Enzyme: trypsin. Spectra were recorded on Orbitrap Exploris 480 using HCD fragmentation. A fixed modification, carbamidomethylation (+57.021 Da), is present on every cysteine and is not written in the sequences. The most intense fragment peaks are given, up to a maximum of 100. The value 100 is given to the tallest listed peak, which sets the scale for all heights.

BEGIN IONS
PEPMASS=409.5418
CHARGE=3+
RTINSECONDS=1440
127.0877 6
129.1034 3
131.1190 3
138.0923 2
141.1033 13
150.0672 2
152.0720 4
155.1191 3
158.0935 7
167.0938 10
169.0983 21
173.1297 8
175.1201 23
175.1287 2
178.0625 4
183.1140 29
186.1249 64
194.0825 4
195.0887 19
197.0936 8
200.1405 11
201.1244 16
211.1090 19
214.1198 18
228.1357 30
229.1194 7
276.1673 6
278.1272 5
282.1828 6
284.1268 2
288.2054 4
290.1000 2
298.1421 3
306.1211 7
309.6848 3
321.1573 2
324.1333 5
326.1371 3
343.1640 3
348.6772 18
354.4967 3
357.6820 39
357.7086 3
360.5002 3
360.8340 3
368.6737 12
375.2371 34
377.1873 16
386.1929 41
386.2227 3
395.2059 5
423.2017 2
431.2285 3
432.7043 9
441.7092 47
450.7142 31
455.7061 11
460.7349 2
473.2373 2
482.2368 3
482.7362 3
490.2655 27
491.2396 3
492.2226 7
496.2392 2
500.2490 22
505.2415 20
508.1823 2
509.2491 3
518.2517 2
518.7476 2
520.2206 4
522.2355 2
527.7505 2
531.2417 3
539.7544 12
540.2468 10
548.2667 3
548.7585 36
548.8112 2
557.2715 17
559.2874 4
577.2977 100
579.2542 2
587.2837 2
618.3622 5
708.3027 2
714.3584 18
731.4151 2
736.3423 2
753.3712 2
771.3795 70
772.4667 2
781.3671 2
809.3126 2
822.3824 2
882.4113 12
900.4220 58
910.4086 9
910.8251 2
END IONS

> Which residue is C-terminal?
Arginine, i.e. R.

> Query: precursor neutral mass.
Neutral mass = 3 × (m/z − 1.00728) = 1225.604 Da.

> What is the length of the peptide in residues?
Residues: 11.

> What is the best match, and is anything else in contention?
LNVEGHSDSLR
Match confidence: secure, 99%

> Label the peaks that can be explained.
  158.09 y(1)-NH3
  167.09 int(GH-CO)
  173.13 int(SL-CO)
  175.12 y(1)
  183.11 int(SL-H2O)
  186.12 int(NV-CO)
  195.09 int(GH)
  200.14 a(2)
  201.12 int(SL)
  211.11 b(2)-NH3
  214.12 int(NV)
  228.14 b(2)
  229.12 int(VE)
  288.21 y(2)
  290.10 int(SDS)
  306.12 int(EGH-H2O)
  324.13 int(EGH)
  343.16 int(NVE)
  348.68 y(6)-H2O(2+)
  357.68 y(6)(2+)
  375.24 y(3)
  377.19 y(7)-H2O(2+)
  386.19 y(7)(2+)
  423.20 int(VEGH)
  441.71 y(8)-H2O(2+)
  450.71 y(8)(2+)
  473.24 y(4)-NH3
  490.27 y(4)
  491.24 y(9)-H2O(2+)
  496.24 b(5)-NH3
  500.25 y(9)(2+)
  548.27 y(10)-H2O(2+)
  548.76 y(10)-NH3(2+)
  557.27 y(10)(2+)
  559.29 y(5)-H2O
  577.30 y(5)
  714.36 y(6)
  753.37 y(7)-H2O
  771.38 y(7)
  882.41 y(8)-H2O
  900.42 y(8)